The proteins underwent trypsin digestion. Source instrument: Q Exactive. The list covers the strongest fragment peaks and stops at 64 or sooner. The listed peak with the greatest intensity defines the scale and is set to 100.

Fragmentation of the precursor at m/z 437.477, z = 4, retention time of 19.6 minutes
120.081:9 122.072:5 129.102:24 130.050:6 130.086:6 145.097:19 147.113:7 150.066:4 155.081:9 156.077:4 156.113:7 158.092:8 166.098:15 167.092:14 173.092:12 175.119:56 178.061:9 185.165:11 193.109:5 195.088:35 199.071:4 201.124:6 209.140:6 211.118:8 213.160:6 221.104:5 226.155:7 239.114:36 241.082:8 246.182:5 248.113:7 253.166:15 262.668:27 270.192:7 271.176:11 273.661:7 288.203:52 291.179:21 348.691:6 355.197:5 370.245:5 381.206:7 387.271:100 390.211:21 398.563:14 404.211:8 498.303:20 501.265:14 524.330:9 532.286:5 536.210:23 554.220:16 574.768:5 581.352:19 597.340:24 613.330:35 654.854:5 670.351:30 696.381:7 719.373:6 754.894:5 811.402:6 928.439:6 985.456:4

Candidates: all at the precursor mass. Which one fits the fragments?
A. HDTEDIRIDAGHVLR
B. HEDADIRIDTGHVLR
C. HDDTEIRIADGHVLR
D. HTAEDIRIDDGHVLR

The answer is D. Match counts for b and y ions: 7 for A, 7 for B, 9 for C and 17 for D.

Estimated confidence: near certain, 99%
Identified fragments: 175.12 [y1] | 288.20 [y2] | 387.27 [y3] | 524.33 [y4] | 262.67 [y4^2] | 581.35 [y5] | 291.18 [y5^2] | 696.38 [y6] | 348.69 [y6^2] | 811.40 [y7] | 597.34 [y10^2] | 398.56 [y10^3] | 654.85 [y11^2] | 719.37 [y12^2] | 754.89 [y13^2] | 239.11 [b2] | 554.22 [b5] | 158.09 [y1-17] | 270.19 [y2-18] | 271.18 [y2-17] | 370.25 [y3-17] | 532.29 [y9-17^2] | 221.10 [b2-18] | 536.21 [b5-18] | 574.77 [b10-18^2] | 211.12 [a2] | 145.10 [TA-28 internal] | 155.08 [TA-18 internal] | 167.09 [GH-28 internal] | 173.09 [TA internal] | 185.17 [VL-28 internal] | 195.09 [GH internal] | 213.16 [VL internal] | 498.30 [DIRI internal]